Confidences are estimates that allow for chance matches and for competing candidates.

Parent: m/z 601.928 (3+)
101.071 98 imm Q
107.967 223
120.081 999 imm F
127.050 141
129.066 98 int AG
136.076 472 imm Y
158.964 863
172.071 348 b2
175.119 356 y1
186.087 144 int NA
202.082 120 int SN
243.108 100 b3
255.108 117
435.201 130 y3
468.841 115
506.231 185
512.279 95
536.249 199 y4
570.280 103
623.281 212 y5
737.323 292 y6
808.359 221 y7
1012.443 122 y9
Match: GNAGQSNYGFANSTMER (confident)
Modifications: none
Calculated monoisotopic mass: 1802.7642 Da
Explained intensity: 68%
Bonds covered: 9 of 16
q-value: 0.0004
Species: Rattus norvegicus
Measured neutral mass: 1802.762 Da

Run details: Sample: Rattus norvegicus. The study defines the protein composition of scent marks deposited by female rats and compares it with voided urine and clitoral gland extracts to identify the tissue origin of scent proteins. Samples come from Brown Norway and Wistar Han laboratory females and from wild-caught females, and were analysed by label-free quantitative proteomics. Sample conditions: method: nanoLC-MS/MS, data-dependent acquisition, label-free. Proteins were subjected to digestion with trypsin.